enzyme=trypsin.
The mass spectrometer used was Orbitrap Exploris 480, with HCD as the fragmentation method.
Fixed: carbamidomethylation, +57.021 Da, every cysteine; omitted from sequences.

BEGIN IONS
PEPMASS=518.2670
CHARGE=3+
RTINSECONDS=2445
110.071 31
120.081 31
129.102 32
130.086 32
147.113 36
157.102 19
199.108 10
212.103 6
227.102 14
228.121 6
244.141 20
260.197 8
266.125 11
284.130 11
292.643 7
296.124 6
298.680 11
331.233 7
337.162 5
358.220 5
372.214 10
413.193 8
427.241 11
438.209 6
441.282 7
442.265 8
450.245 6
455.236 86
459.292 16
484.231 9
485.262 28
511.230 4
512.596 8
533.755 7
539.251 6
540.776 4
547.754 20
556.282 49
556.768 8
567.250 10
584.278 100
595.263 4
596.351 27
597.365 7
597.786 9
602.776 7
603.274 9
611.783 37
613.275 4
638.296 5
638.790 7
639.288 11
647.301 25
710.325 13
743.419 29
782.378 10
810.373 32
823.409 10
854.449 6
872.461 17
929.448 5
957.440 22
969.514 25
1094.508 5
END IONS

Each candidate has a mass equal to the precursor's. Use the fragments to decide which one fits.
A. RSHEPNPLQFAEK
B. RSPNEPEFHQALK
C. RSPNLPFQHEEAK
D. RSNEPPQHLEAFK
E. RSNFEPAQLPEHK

It is B, RSPNEPEFHQALK.

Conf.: 99%
Peak annotations: b5 (584.278) | b4 (455.236) | a5 (556.282) | b10(2+) (611.783) | y1 (147.113) | y1-17 (130.086) | b7 (810.373) | y1-18 (129.102) | imm H (110.071) | imm F (120.081) | y6 (743.419) | y8(2+) (485.262) | y5 (596.351) | y8 (969.514) | b11(2+) (647.301) | b8 (957.440) | b2 (244.141) | b9(2+) (547.754) | y7 (872.461) | y4 (459.292) | internal EP (227.102) | internal PEFHQA (710.325) | a4 (427.241) | internal PEFHQ (639.288) | y5(2+) (298.680) | internal HQ (266.125) | b5-17(2+) (284.130) | internal EP-28 (199.108) | a7 (782.378) | y6(2+) (372.214) | b5-17 (567.250) | internal FHQA (484.231) | b10-17(2+) (603.274) | y4-17 (442.265) | internal FHQ (413.193) | precursor-17(3+) (512.596) | y2 (260.197) | b5(2+) (292.643) | y3 (331.233) | b11-17(2+) (638.790) | y4-18 (441.282) | b10-18(2+) (602.776) | y7-18 (854.449) | internal HQAL (450.245) | b4(2+) (228.121) | b4-17 (438.209) | internal PN (212.103) | a8 (929.448) | b9 (1094.508) | internal HQA (337.162) | b11-18(2+) (638.296) | y9-18(2+) (540.776) | internal PEFH (511.230)